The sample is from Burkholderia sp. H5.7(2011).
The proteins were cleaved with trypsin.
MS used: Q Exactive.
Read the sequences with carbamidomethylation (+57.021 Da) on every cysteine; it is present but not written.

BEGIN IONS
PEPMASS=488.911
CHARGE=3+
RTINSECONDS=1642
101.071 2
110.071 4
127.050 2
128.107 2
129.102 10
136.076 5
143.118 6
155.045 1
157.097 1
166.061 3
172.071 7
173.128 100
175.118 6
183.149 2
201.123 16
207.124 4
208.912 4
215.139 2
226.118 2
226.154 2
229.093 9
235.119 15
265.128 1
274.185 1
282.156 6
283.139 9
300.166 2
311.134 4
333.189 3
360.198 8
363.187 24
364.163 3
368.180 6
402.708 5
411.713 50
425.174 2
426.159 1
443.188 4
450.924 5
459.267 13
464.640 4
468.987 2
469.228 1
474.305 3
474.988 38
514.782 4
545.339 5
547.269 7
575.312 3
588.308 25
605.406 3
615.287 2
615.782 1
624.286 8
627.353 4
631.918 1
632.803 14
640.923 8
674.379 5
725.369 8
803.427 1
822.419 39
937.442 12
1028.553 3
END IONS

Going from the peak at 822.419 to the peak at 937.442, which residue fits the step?
Peak-to-peak difference 115.023; matches aspartate (D), residue mass 115.027.

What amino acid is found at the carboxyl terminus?
Arginine, symbol R.

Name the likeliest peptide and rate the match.
SLGNGVDPHEVANR - firm

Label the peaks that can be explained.
110.071 [imm. H], 129.102 [internal GV-CO], 157.097 [internal GV], 172.071 [internal GN], 173.128 [a2], 175.118 [y1], 201.123 [b2], 207.124 [internal PH-CO], 229.093 [internal GNG], 235.119 [internal PH], 360.198 [y3], 363.187 [y6++], 364.163 [internal PHE], 402.708 [y7-H2O++], 411.713 [y7++], 459.267 [y4], 469.228 [y8++], 547.269 [y10++], 588.308 [y5], 624.286 [y12-NH3++], 632.803 [y12++], 725.369 [y6], 822.419 [y7], 937.442 [y8]

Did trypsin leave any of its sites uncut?
No site was missed.

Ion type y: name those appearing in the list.
y1, y3, y4, y5, y6, y7, y8, y10 and y12.

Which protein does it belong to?
Isoleucine--tRNA ligase (ileS, A0A2S8J180, Burkholderia cepacia), residues 626 to 639.

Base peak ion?
The annotation at m/z 173.128 is a2, which stands for the first 2 residues (SL), charge 1+, minus CO.